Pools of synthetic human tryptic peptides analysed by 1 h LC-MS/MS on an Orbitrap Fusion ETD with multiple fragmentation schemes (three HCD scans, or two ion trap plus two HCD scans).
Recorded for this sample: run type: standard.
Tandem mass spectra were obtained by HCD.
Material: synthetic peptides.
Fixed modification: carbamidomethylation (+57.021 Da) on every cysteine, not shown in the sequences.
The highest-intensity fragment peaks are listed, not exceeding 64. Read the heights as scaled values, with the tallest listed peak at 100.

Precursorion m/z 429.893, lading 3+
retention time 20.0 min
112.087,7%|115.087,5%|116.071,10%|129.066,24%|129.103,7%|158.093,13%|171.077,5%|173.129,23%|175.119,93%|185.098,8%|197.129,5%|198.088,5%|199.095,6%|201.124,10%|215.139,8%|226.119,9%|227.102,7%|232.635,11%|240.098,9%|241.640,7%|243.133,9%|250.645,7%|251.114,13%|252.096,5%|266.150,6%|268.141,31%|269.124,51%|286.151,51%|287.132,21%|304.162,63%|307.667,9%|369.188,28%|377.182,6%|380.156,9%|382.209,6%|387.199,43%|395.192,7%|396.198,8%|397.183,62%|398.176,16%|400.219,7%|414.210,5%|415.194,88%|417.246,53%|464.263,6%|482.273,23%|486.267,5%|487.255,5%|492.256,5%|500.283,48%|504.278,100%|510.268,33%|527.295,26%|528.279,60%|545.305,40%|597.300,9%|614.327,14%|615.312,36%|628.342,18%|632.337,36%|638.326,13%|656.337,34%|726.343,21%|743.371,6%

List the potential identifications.
ERELQQSLER (99%)

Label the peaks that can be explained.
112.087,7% [immonium R-NH3]|115.087,5% [n/a]|116.071,10% [n/a]|129.066,24% [n/a]|129.103,7% [n/a]|158.093,13% [y1-NH3]|171.077,5% [n/a]|173.129,23% [int. SL-CO]|175.119,93% [y1]|185.098,8% [n/a]|197.129,5% [n/a]|198.088,5% [n/a]|199.095,6% [b3-H2O++]|201.124,10% [int. SL]|215.139,8% [int. EL-CO]|226.119,9% [n/a]|227.102,7% [n/a]|232.635,11% [n/a]|240.098,9% [n/a]|241.640,7% [n/a]|243.133,9% [int. EL]|250.645,7% [n/a]|251.114,13% [n/a]|252.096,5% [n/a]|266.150,6% [n/a]|268.141,31% [b2-H2O]|269.124,51% [b2-NH3]|286.151,51% [b2]|287.132,21% [y2-NH3]|304.162,63% [y2]|307.667,9% [y5-H2O++]|369.188,28% [n/a]|377.182,6% [n/a]|380.156,9% [n/a]|382.209,6% [n/a]|387.199,43% [a3]|395.192,7% [n/a]|396.198,8% [n/a]|397.183,62% [b3-H2O]|398.176,16% [n/a]|400.219,7% [y3-NH3]|414.210,5% [n/a]|415.194,88% [b3]|417.246,53% [y3]|464.263,6% [n/a]|482.273,23% [n/a]|486.267,5% [y4-H2O]|487.255,5% [y4-NH3]|492.256,5% [n/a]|500.283,48% [a4]|504.278,100% [y4]|510.268,33% [b4-H2O]|527.295,26% [int. RELQ]|528.279,60% [b4]|545.305,40% [n/a]|597.300,9% [n/a]|614.327,14% [y5-H2O]|615.312,36% [y5-NH3]|628.342,18% [a5]|632.337,36% [y5]|638.326,13% [b5-H2O]|656.337,34% [b5]|726.343,21% [n/a]|743.371,6% [y6-NH3]